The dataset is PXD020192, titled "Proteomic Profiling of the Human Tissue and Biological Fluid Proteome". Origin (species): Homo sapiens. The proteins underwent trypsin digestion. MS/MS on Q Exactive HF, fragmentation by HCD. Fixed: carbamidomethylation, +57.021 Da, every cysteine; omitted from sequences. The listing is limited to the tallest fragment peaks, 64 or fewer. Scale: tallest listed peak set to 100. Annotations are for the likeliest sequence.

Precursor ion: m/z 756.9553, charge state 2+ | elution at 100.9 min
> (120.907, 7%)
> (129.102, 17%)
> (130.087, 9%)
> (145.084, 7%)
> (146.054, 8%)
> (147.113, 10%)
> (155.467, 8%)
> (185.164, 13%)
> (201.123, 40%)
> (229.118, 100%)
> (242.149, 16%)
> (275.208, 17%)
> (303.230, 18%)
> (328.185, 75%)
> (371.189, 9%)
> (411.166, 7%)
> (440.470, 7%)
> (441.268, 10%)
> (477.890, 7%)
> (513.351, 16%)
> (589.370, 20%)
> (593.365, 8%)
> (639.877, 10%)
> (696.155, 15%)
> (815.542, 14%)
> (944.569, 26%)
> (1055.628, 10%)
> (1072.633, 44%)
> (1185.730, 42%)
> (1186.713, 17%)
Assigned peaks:
- y1, 147.113
- y2, 275.208
- y5, 589.370
- y7, 815.542
- y8, 944.569
- y9, 1072.633
- y10, 1185.730
- y10 2+, 593.365
- b2, 229.118
- b3, 328.185
- b4, 441.268
- y1-H2O, 129.102
- y1-NH3, 130.087
- y9-NH3, 1055.628
- a2, 201.123
- internal-IQ, 242.149
Leading candidate: DLVIQELINTVKK 99%
Modifications: none | Calculated mass: 1511.8923 Da | Error: +2.5 ppm | Intensity explained: 75% | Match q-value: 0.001 | Protein: Dynamin-3 (DNM3, Q9UQ16) | Residues: 429-441 | Observed mass: 1511.896 Da | Cleavage: one end was not made by the enzyme | Order not shown by the fragments: D1-L2, N9-V11